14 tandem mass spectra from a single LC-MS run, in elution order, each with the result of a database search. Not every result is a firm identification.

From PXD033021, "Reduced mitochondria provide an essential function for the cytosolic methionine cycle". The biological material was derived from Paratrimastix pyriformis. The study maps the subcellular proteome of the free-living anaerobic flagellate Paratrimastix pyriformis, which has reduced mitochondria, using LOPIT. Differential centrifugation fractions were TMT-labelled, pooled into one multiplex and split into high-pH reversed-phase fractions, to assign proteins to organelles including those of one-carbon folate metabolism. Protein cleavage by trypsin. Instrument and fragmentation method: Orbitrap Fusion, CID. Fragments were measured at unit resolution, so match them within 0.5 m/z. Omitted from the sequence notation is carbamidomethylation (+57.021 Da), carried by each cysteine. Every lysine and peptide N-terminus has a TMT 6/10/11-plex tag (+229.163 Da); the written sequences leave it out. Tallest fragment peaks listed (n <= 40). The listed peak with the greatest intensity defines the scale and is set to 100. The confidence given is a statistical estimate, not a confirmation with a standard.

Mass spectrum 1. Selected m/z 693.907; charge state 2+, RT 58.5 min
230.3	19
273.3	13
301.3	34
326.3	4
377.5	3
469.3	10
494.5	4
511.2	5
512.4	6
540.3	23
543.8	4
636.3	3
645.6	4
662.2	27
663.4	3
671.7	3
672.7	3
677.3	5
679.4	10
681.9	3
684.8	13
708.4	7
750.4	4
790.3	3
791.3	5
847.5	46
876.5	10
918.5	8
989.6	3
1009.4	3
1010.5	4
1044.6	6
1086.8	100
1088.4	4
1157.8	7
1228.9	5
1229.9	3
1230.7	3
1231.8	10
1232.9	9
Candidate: APAAPAPAPAPAR (0.99)
Protein's organism: Paratrimastix pyriformis
Matched peaks:
273.3 → a1
301.3 → b1
326.3 → y3-NH3
469.3 → b3
511.2 → y5
512.4 → a4
540.3 → b4
543.8 → y12 2+
679.4 → y7
684.8 → parent-H2O 2+
708.4 → b6
750.4 → y8
847.5 → y9
876.5 → b8
918.5 → y10
989.6 → y11
1044.6 → b10
1086.8 → y12

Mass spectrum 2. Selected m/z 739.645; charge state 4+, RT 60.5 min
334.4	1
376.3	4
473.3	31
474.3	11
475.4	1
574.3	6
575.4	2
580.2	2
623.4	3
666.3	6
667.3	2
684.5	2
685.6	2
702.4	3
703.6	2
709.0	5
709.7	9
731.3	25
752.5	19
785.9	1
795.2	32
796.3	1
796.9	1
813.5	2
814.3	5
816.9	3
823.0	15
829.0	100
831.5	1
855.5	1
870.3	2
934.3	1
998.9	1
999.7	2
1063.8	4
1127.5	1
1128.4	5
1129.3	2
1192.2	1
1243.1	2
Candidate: RPKEEEPAAAAEEEEEQTPK (0.90)
Protein's organism: Paratrimastix pyriformis
Matched peaks:
376.3 → y1
473.3 → y2
474.3 → y2 iso1
574.3 → y3
575.4 → y3 iso1
666.3 → b14 3+
702.4 → y4
709.7 → y10 2+
752.5 → b16 3+
795.2 → b17 3+
814.3 → y5-NH3

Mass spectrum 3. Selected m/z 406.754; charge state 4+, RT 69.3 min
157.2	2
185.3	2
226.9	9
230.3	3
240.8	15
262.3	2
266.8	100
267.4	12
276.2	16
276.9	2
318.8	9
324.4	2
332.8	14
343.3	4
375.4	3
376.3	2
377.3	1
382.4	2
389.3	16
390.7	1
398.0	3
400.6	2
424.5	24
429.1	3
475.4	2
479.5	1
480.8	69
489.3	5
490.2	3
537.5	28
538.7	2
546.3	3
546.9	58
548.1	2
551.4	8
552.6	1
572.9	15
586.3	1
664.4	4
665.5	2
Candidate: LHALLAEDKR (0.99)
Matched peaks:
157.2 → y1-H2O
240.8 → b2 2+
266.8 → y2 2+
276.2 → b3 2+
324.4 → y3 2+
332.8 → b4 2+
343.3 → b1
382.4 → y8 3+
389.3 → b5 2+
424.5 → y5 2+
480.8 → y6 2+
489.3 → b7 2+
537.5 → y7 2+
546.9 → b8 2+
551.4 → b3
552.6 → b3 iso1
572.9 → y8 2+
664.4 → b4
665.5 → b4 iso1

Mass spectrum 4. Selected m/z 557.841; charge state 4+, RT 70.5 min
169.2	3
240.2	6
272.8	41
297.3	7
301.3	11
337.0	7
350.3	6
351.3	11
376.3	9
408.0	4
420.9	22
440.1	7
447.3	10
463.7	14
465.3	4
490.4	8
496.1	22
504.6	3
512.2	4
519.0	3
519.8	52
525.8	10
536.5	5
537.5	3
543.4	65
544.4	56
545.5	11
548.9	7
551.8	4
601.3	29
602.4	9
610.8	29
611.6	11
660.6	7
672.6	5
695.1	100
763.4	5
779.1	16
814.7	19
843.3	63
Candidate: KPEAPPAAPAPAAGPAK (0.90)
Protein's organism: Paratrimastix pyriformis
Matched peaks:
272.8 → y3 2+
301.3 → y4 2+
337.0 → y5 2+
376.3 → y1
420.9 → y7 2+
447.3 → y2
601.3 → y4
602.4 → y4 iso1
610.8 → b8 2+
672.6 → y5
695.1 → b10 2+
779.1 → b12 2+
814.7 → b13 2+
843.3 → b14 2+

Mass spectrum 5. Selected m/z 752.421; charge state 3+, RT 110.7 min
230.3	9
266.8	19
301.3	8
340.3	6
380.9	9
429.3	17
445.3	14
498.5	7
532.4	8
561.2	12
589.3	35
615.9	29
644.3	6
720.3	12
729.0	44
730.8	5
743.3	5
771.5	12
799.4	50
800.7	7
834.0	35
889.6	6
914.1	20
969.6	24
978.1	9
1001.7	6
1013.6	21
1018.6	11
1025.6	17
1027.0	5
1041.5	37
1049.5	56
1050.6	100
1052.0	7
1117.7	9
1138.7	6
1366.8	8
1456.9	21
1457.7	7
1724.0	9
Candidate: AQCPIPELVEEVEKR (0.99)
Protein's organism: Paratrimastix pyriformis
Matched peaks:
266.8 → y2 2+
301.3 → b1
380.9 → y4 2+
429.3 → b2
445.3 → y5 2+
532.4 → y2
589.3 → b3
615.9 → y8 2+
720.3 → y10-H2O 2+ or y10-NH3 2+
729.0 → y10 2+
771.5 → a5
799.4 → b5
834.0 → y12 2+
889.6 → y5
914.1 → y13 2+
978.1 → y14 2+
1001.7 → y6-NH3
1018.6 → y6
1025.6 → b7
1041.5 → b14 2+
1117.7 → y7
1138.7 → b8
1366.8 → b10
1456.9 → y10
1457.7 → y10 iso1
1724.0 → b13

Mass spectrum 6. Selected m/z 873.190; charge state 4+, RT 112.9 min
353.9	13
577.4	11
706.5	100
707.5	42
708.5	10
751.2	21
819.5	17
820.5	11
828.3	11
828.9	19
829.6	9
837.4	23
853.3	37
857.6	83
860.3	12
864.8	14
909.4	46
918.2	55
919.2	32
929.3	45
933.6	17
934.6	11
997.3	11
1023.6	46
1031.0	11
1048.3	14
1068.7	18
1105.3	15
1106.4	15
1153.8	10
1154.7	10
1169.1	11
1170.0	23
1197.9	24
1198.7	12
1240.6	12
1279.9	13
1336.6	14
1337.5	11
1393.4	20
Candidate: TTGMVM(+15.99)DSGDGVTHTVPIYEGYNLPHAILR (0.45) or TTGM(+15.99)VMDSGDGVTHTVPIYEGYNLPHAILR (0.45)
Protein's organism: Paratrimastix pyriformis
Matched peaks (first sequence):
353.9 → y6 2+
577.4 → y10 2+
706.5 → y6
707.5 → y6 iso1
819.5 → y7
820.5 → y7 iso1
837.4 → y23 3+
918.2 → b16 2+
933.6 → y8
934.6 → y8 iso1
997.3 → y17 2+
1068.7 → b8 or b28 3+
1153.8 → y10
1169.1 → b20 2+
1197.9 → b21 2+
1240.6 → b10
1336.6 → b23 2+

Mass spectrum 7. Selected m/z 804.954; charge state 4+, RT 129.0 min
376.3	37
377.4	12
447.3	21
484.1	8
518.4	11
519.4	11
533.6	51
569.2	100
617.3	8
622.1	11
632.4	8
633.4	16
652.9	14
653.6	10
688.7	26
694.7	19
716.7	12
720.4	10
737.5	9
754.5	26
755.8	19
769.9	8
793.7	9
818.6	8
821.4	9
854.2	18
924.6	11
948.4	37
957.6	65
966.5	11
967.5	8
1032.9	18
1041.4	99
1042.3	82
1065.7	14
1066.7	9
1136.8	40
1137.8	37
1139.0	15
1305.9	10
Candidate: LLLNAPDVAPAPAPAPAATATATATSDAAK (0.90)
Protein's organism: Paratrimastix pyriformis
Matched peaks:
376.3 → y1
377.4 → y1 iso1
447.3 → y2
484.1 → b7 2+
518.4 → y3
617.3 → b10 2+
633.4 → y4
652.9 → b11 2+
720.4 → y5
737.5 → b5-NH3
754.5 → b5
821.4 → y6
966.5 → b7
967.5 → b7 iso1
1041.4 → y21 2+
1065.7 → b8
1066.7 → b8 iso1
1136.8 → b9

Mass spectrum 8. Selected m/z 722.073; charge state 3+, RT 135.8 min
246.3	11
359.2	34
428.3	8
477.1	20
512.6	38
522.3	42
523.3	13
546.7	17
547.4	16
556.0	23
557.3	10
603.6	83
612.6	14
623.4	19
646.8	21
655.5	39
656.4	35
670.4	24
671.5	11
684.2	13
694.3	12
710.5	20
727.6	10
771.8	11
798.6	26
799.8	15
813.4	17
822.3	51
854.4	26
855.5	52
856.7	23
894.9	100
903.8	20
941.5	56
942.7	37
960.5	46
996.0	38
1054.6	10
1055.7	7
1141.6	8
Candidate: ITLIGAGPASLSCATYLAR (0.99)
Protein's organism: Paratrimastix pyriformis
Matched peaks:
246.3 → y2
359.2 → y3
477.1 → b8 2+
512.6 → b9 2+
522.3 → y4
523.3 → y4 iso1
556.0 → b10 2+
557.3 → b3
603.6 → b11-H2O 2+
612.6 → b11 2+
623.4 → y5
655.5 → y12 2+
670.4 → b4
671.5 → b4 iso1
684.2 → y13 2+
694.3 → y6
710.5 → y14-H2O 2+ or b5-NH3
771.8 → b14 2+
798.6 → b6
822.3 → b15 2+
854.4 → y7
855.5 → b7
856.7 → b7 iso1
903.8 → b16 2+
941.5 → y8
942.7 → y8 iso1
960.5 → b17 2+
996.0 → b18 2+
1054.6 → y9
1055.7 → y9 iso1
1141.6 → y10

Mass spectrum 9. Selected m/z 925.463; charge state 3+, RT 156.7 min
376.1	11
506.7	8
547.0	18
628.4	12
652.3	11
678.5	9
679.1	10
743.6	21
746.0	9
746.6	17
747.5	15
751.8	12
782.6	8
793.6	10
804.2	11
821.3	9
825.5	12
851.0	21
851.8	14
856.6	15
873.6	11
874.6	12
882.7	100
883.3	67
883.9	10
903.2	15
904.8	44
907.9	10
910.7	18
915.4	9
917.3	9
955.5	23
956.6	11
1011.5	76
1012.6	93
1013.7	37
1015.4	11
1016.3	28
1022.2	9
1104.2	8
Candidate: IGIDDLVHFDFM(+15.99)DPPAPETLMR (0.90)
Protein's organism: Paratrimastix pyriformis
Matched peaks:
547.0 → b8 2+
628.4 → b4
743.6 → b5
746.6 → y6
751.8 → b11 2+
856.6 → b6
873.6 → b13-H2O 2+
882.7 → b13 2+
910.7 → y15 2+
955.5 → b7
956.6 → b7 iso1
1011.5 → y9
1015.4 → b16 2+

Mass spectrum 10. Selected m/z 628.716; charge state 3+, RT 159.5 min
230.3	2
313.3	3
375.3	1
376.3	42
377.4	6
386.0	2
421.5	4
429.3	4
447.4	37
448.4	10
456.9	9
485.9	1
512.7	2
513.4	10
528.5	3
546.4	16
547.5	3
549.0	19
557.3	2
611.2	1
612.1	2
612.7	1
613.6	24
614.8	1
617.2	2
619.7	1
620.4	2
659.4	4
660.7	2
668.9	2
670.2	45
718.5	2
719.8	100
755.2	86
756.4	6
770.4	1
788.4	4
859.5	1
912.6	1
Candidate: NAAAAAAAALAELVAK (0.99)
Protein's organism: Paratrimastix pyriformis
Matched peaks:
376.3 → y1
377.4 → y1 iso1
429.3 → y2-H2O
447.4 → y2
448.4 → y2 iso1
456.9 → b9 2+
513.4 → b10 2+ or y8-H2O 2+
528.5 → y3-H2O
546.4 → y3
547.5 → y3 iso1
549.0 → b11 2+ or y9-H2O 2+
557.3 → b4
613.6 → b12 2+
659.4 → y4
670.2 → b13 2+
719.8 → b14 2+
755.2 → b15 2+
788.4 → y5

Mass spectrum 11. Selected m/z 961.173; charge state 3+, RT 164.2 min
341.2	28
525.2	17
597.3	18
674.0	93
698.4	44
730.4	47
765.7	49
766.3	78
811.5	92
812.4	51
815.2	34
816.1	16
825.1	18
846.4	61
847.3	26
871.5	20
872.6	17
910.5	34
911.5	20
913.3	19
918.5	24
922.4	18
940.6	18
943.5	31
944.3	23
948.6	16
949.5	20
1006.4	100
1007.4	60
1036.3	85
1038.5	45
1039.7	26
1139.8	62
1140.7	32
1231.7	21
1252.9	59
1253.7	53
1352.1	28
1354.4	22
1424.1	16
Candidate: AWCAQCPQDLAVITQVLTTALHR (0.99)
Protein's organism: Paratrimastix pyriformis
Matched peaks:
597.3 → y5
698.4 → y6
766.3 → b11 2+
811.5 → y7
812.4 → y7 iso1
815.2 → b12 2+
846.4 → b5
847.3 → b5 iso1
910.5 → y8
911.5 → y8 iso1
922.4 → b14 2+
1006.4 → b6
1007.4 → b6 iso1
1036.3 → b16 2+
1038.5 → y9
1139.8 → y10
1140.7 → y10 iso1
1231.7 → b8
1252.9 → y11
1253.7 → y11 iso1
1354.4 → b22 2+

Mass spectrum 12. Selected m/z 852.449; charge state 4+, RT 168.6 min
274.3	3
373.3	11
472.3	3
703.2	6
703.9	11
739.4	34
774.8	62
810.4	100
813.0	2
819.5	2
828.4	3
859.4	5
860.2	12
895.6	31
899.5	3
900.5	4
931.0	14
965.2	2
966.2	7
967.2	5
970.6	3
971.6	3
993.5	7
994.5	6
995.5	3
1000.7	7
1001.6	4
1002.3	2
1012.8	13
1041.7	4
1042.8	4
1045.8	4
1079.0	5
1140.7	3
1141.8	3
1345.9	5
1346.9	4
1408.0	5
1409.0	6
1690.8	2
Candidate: YWMDPAPEDAAAAAPAAAPAVVAAAEQVVVVR (0.90)
Protein's organism: Paratrimastix pyriformis
Matched peaks:
274.3 → y2
373.3 → y3
472.3 → y4
828.4 → y7
899.5 → y8
931.0 → y20 2+
965.2 → b17 2+
966.2 → y21 2+
970.6 → y9
993.5 → b6
1000.7 → b18 2+
1041.7 → y10
1140.7 → y11
1345.9 → b26-H2O 2+
1408.0 → y14

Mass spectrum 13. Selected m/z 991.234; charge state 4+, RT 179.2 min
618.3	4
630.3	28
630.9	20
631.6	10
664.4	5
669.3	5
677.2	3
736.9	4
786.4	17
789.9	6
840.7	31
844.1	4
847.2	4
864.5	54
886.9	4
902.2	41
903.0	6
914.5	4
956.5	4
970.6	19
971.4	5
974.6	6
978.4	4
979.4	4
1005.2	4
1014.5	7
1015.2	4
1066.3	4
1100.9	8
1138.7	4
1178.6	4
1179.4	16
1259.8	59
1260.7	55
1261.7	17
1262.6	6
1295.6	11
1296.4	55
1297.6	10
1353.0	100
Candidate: RQGDDETGFVDETFLSSLEYALPPTGGWGFGIDR (0.60)
Matched peaks:
618.3 → b9 2+
630.3 → y12 2+
664.4 → y6
669.3 → b4-NH3
789.9 → b12 2+
840.7 → b13 2+
970.6 → b15 2+
1178.6 → b19 2+
1259.8 → y12
1260.7 → y12 iso1
1295.6 → b21 2+

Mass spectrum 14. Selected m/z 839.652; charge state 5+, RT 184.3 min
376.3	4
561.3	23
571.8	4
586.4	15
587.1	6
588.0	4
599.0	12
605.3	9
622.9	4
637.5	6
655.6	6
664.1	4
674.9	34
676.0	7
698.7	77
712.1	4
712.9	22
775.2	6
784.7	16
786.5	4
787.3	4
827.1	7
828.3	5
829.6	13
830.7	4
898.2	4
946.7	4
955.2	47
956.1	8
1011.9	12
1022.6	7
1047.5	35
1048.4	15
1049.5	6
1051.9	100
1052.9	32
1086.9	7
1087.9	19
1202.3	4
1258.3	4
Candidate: RQPPSDIDATLSGILDLAPECTEELLTSIDQPLK (0.90)
Protein's organism: Paratrimastix pyriformis
Matched peaks:
376.3 → y1
586.4 → y3
605.3 → b9 2+
784.7 → b13 2+
829.6 → y5
830.7 → y5 iso1
955.2 → b16 2+
1011.9 → b17 2+
1047.5 → b18 2+
1051.9 → y16 2+